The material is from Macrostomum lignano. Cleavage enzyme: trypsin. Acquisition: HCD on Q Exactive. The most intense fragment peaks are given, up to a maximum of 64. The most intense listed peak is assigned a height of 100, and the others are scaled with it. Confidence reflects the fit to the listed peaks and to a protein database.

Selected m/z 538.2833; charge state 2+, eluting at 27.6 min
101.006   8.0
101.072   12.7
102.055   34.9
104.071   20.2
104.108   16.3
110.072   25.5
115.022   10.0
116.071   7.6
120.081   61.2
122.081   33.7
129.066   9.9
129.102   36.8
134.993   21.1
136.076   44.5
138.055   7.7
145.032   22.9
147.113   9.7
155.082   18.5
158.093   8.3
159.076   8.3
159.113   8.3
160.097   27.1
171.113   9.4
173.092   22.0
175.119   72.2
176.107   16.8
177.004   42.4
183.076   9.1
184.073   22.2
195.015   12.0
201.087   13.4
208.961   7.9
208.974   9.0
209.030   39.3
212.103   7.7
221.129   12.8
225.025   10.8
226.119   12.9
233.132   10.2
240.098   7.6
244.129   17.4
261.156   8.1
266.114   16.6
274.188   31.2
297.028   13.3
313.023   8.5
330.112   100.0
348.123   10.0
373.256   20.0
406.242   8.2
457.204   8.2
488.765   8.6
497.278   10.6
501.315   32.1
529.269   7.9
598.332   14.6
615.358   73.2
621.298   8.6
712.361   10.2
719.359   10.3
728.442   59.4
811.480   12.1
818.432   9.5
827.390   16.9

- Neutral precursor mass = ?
  The value is 1074.552 Da, the product of (m/z − 1.00728) and 2.

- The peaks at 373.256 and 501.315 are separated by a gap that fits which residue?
  Peak-to-peak difference 128.059; matches glutamine (Q), residue mass 128.059.

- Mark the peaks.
  175.119 is y1 +R, 274.188 is y2 +V, 373.256 is y3 +V, 501.315 is y4 +Q, 615.358 is y5 +N, 728.442 is y6 +L, 201.087 is b2 +EA, 348.123 is b3 +M[+15.9949], 158.093 is y1-NH3, 598.332 is y5-NH3, 811.480 is y7-CH4SO, 183.076 is b2-H2O, 330.112 is b3-H2O, 102.055 is a1, 173.092 is a2, 101.072 is imm Q

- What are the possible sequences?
  EAM[+15.9949]LNQVVR
Match probability: 0.99
Lower-ranked matches: none found

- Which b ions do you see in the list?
  b2 and b3.

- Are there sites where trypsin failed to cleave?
  No missed sites.

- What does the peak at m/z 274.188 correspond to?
  Ion: y2. m/z: 274.188. Corresponds to the last 2 residues (VR), charge 1+.

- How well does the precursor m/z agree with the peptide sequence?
  Theoretical m/z 538.2819; mass error +2.7 ppm.